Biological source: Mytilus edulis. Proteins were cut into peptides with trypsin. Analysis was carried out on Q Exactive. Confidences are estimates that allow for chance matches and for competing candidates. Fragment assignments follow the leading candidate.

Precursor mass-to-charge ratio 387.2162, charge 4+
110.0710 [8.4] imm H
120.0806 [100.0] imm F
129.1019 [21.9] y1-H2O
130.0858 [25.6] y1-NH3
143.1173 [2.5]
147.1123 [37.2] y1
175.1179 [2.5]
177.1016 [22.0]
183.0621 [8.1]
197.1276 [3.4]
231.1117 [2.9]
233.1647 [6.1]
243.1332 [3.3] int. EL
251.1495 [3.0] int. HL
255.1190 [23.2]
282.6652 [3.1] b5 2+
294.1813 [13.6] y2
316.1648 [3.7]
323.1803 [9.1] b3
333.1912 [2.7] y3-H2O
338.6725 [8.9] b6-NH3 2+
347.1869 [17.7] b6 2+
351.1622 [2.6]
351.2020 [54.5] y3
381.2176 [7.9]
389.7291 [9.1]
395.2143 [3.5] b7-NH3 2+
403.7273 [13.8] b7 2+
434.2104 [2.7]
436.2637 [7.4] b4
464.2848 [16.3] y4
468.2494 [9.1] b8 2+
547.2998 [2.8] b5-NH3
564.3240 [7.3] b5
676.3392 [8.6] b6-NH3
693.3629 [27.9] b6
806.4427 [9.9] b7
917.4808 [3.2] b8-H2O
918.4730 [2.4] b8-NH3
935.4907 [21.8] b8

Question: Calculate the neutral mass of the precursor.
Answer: Subtract 1.00728 from the m/z and multiply the result by 4: 1544.836 Da.

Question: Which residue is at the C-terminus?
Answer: Lysine, written K.

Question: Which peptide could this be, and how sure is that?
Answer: KGHLQELEFIGFK (confidence 0.99)